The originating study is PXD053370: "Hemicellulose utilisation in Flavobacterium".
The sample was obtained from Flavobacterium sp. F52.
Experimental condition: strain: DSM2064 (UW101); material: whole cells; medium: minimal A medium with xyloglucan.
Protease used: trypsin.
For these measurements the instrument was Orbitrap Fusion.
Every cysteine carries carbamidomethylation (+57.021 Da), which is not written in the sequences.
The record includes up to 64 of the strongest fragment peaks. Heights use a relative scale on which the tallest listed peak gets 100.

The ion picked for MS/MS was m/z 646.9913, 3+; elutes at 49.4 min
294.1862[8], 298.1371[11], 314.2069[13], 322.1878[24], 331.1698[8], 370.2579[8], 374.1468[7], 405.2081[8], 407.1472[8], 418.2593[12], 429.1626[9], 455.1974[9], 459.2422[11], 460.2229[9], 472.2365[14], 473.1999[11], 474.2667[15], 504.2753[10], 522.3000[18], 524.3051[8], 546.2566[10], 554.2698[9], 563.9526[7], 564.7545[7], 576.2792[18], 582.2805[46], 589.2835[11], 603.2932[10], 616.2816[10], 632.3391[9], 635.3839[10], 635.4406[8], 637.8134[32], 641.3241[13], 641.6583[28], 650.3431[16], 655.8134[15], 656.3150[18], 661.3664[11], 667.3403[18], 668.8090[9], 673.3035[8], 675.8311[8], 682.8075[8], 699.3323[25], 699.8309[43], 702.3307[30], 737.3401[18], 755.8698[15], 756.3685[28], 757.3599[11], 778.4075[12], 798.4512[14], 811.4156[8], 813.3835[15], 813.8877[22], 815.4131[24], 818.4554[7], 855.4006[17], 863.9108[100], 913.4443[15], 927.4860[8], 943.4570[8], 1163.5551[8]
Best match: LVTDLSFGYQINEHFR, 0.99
Modifications: none
Molecular formula: C89H131N23O26
Calculated mass: 1937.9636 Da
Mass error: -5.9 ppm
Intensity explained: 49%
Cleavages seen: 12 of 15
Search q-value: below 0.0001
Precursor neutral mass: 1937.952 Da
Peak annotations: y14^2 863.9108, y9^2 582.2805, y5 702.3307, parent-NH3^3 13C 641.6583, y11^2 699.3323, y2 322.1878, y6 815.4131, y13^2 13C 813.8877, y14^3 576.2792, y10^2 13C 656.3150, y14-NH3^2 855.4006, y10^2 655.8134, y12^2 755.8698, y13^2 813.3835, y15^2 913.4443, y7^2 472.2365, b3 314.2069, parent-NH3^3 641.3241, y3 459.2422, b5-H2O 524.3051, y9 1163.5551